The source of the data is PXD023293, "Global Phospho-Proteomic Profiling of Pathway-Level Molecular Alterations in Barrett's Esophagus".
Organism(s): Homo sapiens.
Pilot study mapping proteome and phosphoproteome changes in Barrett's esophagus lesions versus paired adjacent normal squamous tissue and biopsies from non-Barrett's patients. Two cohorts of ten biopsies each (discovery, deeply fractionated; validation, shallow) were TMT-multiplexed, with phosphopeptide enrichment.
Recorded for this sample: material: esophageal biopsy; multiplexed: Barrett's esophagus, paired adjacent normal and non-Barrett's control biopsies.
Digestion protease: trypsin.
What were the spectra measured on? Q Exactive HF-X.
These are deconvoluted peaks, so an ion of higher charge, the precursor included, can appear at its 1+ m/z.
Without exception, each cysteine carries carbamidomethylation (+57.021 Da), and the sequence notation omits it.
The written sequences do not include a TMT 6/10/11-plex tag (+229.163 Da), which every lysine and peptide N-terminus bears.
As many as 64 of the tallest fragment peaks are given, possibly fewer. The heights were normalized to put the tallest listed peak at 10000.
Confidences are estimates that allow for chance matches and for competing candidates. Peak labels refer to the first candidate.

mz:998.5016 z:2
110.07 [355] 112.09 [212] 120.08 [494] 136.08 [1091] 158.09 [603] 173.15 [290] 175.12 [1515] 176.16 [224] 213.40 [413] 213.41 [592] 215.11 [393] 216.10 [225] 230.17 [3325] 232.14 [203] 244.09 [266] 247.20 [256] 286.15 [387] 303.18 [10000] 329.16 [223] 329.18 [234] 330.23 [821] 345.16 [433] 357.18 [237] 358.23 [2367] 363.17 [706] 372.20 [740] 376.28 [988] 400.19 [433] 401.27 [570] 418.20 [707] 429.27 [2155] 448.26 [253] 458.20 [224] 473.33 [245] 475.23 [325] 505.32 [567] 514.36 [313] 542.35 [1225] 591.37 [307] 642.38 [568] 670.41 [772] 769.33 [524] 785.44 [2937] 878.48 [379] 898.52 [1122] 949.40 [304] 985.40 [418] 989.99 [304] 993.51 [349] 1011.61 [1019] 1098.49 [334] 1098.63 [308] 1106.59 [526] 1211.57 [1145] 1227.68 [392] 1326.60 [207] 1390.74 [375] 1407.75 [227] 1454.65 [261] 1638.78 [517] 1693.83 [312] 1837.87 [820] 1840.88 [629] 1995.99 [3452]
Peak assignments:
y3 303.18
precursor 1995.99
whole tag 230.17
b5 785.44
b1 358.23
b2 429.27
y1 175.12
b3 542.35
y11 1211.57
b6 898.52
immonium Y 136.08
b7 1011.61
a1 330.23
b4 670.41
y4 418.20
y1-NH3 158.09
a2 401.27
y7 769.33
y15 1638.78
y4-H2O 400.19
y9 985.40
y2-NH3 215.11
b9 1227.68
y3-NH3 286.15
b10 1390.74
y10 1098.49
y5 475.23
a3 514.36
b13 1693.83
b8 1098.63
precursor-NH3^2 989.99
internal-QD 244.09
y13 1454.65
internal-LQD 357.18
internal-QD-CO 216.10
y5-NH3 458.20
immonium R-NH3 112.09
y12 1326.60
y2 232.14
Possible identities:
1. QALQDLLSEYMGN(+0.98)AGR, 0.99
Modifications: deamidation on N13
Chemical formula: C82[13C]4H139N22[15N]O29S
Calculated mass: 1994.9934 Da
Intensity explained: 79%
Bonds covered: 15 of 15
Protein: Catenin alpha-1 (CTNNA1, P35221)
Protein positions: 342-357
Precursor neutral mass: 1994.989 Da